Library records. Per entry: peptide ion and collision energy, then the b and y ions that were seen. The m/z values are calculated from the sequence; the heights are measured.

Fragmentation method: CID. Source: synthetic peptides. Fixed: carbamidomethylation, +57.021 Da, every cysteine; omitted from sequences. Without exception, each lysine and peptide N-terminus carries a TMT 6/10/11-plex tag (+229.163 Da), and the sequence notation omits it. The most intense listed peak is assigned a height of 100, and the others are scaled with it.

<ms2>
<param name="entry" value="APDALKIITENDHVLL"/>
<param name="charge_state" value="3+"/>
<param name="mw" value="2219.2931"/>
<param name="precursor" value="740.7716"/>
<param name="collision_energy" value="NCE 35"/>
<m_z>513.287 527.282 584.324 640.921 691.445 697.408 710.383 755.966 812.987 854.514 870.501 939.030 940.473 960.554 988.565</m_z>
<relInt>7 3 7 16 10 100 3 7 6 7 59 13 4 3 1</relInt>
<ion>"b3" "y9++" "b4" "b8++" "b9++" "b5" "y6" "b10++" "b11++" "y13++" "b12++" "b13++" "y8" "y15++" "b14++"</ion>
</ms2>

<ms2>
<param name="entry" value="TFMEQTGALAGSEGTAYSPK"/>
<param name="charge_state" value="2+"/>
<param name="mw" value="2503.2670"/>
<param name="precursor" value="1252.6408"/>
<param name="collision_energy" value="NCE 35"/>
<m_z>376.276 473.328 478.286 560.361 609.327 723.424 738.369 794.461 866.428 895.509 952.530 967.476 1024.497 1081.573 1095.534 1168.605 1208.618 1225.626 1279.655 1296.663 1336.677 1409.747 1537.806 1552.751 1638.854 1766.912 1944.921</m_z>
<relInt>25 88 12 38 38 50 38 12 38 25 38 25 38 12 75 25 100 100 62 62 25 50 38 12 25 12 25</relInt>
<ion>"y1" "y2" "b2" "y3" "b3" "y4" "b4" "y5" "b5" "y6" "y7" "b6" "b7" "y8" "b8" "y9" "b9" "y10" "b10" "y11" "b11" "y12" "y14" "b13" "y15" "y16" "b17"</ion>
</ms2>

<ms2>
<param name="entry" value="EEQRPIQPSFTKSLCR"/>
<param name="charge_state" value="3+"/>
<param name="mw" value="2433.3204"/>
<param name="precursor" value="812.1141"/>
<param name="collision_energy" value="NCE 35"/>
<m_z>359.213 386.711 488.255 491.780 535.266 555.809 616.314 647.851 662.866 721.385 726.895 771.909 772.415 783.437 831.964 892.524 950.538 974.043 982.552 993.571 1038.565 1050.596 1110.610 1130.612 1140.640 1324.724 1452.783 1662.920</m_z>
<relInt>12 7 29 2 5 17 10 7 20 5 10 7 17 10 27 5 7 51 2 7 20 7 17 27 100 20 2 7</relInt>
<ion>"b1" "b4++" "b2" "b6++" "y4" "b7++" "b3" "b9++" "y9++" "b10++" "y10++" "b11++" "b4" "y11++" "y12++" "y5" "b12++" "y14++" "b6" "y6" "y15++" "b14++" "b7" "b15++" "y7" "y9" "y10" "y12"</ion>
</ms2>

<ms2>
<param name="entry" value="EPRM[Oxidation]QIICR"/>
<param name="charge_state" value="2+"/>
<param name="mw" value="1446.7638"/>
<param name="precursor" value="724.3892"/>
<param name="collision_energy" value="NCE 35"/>
<m_z>359.213 448.234 500.776 545.286 557.318 561.318 612.367 637.333 689.376 759.402 836.412 1000.545 1089.566 1113.629 1273.659</m_z>
<relInt>19 2 1 100 2 2 4 5 5 1 2 1 11 1 2</relInt>
<ion>"b1" "y3" "b6++" "y8++" "b7++" "y4" "b3" "b8++" "y5" "b4" "y6" "b6" "y8" "b7" "b8"</ion>
</ms2>